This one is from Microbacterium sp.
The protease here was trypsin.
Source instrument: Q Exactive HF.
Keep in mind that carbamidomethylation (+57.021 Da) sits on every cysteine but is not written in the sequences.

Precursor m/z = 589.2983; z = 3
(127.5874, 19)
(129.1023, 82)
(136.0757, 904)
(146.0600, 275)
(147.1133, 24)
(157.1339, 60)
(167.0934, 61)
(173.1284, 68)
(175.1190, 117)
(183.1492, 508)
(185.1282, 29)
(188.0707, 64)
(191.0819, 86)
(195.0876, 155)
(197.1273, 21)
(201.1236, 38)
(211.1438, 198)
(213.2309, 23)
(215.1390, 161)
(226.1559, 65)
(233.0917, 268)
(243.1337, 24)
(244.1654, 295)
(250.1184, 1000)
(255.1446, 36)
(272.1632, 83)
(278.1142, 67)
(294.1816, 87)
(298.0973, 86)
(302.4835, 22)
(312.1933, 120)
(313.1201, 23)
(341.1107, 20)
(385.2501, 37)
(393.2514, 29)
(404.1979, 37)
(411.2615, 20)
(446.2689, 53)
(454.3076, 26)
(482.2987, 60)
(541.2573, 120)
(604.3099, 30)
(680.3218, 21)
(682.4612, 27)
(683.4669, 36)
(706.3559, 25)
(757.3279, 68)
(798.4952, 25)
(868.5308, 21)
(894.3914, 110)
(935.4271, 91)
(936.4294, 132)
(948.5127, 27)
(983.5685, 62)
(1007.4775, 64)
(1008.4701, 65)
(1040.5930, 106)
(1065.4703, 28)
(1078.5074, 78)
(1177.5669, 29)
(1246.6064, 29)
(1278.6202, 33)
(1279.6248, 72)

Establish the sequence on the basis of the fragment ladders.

In neutral form, the 3+ precursor at m/z 589.2983 has a mass of 1764.873 Da.

Here is the y series, read from the C-terminus and starting from water plus a proton (19.018):
y1 147.1133: +128.0955 = K
y2 244.1654: +97.0521 = P
y3 404.1979: +160.0325 = C(+57.02)
y4 541.2573: +137.0594 = H
y6 757.3279: +216.0706 = perhaps D + T, or E + S (order unknown)
y7 894.3914: +137.0635 = H
y8 1007.4775: +113.0861 = L/I
y9 1078.5074: +71.0299 = A
y10 1177.5669: +99.0595 = V
y11 1278.6202: +101.0533 = T
Taking the last y ion from MH+ leaves 487.26 = residues not identified by this step

Putting the steps together: (487.26 Da)TVALH(216.0706 Da)HCPK. This is not a full sequence. L is written for L/I.

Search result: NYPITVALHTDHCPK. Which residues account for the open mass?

487.26 = NYPI (calculated 487.243)
216.0706 = TD (calculated 216.075)
Total: 1764.862 Da calculated, 1764.873 Da from the precursor.

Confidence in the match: high
Annotation:
a2 250.1184
Imm-Y 136.0757
PI-CO internal 183.1492
y2 244.1654
PI internal 211.1438
IT internal 215.1390
PIT internal 312.1933
y4 541.2573
y7 894.3914
PIT-H2O internal 294.1816
HC internal 298.0973
TVA internal 272.1632
y1-H2O 129.1023
y9 1078.5074
TV-CO internal 173.1284
y6 757.3279
b2 278.1142
y2-H2O 226.1559
y8 1007.4775
PITVA internal 482.2987
AL-CO internal 157.1339
TV internal 201.1236
y3 404.1979
y11 1278.6202
b11-H2O^2+ 604.3099
AL internal 185.1282
y10 1177.5669
y1 147.1133
IT-H2O internal 197.1273
PITV internal 411.2615